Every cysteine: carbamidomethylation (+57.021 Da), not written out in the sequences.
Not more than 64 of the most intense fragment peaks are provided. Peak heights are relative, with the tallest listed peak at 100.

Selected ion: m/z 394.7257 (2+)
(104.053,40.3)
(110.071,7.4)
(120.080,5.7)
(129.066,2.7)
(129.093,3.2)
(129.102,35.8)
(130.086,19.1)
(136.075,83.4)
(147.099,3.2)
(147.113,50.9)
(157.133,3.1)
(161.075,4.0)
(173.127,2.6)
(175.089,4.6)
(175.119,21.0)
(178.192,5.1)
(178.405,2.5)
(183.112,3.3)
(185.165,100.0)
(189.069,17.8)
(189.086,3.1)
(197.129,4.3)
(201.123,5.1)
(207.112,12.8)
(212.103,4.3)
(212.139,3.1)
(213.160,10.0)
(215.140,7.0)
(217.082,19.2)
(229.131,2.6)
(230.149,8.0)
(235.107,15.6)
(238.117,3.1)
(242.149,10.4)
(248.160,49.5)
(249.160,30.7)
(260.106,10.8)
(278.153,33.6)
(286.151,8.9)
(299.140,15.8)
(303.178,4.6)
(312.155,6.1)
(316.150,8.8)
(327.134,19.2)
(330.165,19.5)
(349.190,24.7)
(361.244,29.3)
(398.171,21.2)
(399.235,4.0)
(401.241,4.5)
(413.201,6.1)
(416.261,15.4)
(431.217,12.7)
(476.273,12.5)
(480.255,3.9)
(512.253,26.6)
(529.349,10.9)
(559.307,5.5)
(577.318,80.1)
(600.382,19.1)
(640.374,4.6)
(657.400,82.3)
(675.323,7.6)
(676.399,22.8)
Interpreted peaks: 657.400 = y6, 104.053 = Imm-M, 175.119 = y1, 600.382 = y5, 189.069 = b2, 416.261 = y3, 529.349 = y4, 260.106 = b3, 242.149 = internal GAL, 286.151 = y2-NH3, 640.374 = y6-NH3, 303.178 = y2, 161.075 = a2, 399.235 = y3-NH3
Peptide: MGALLQR, firm, 99%
Modified residues: none | Calculated mass: 787.4374 Da | Precursor error: -0.8 ppm | Intensity explained: 23% | Bonds covered: 6 of 6 | Residues the ladder does not order: none

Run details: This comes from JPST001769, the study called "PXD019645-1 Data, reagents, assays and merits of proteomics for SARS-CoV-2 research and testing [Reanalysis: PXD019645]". Protease: trypsin. Measured on Orbitrap Fusion Lumos.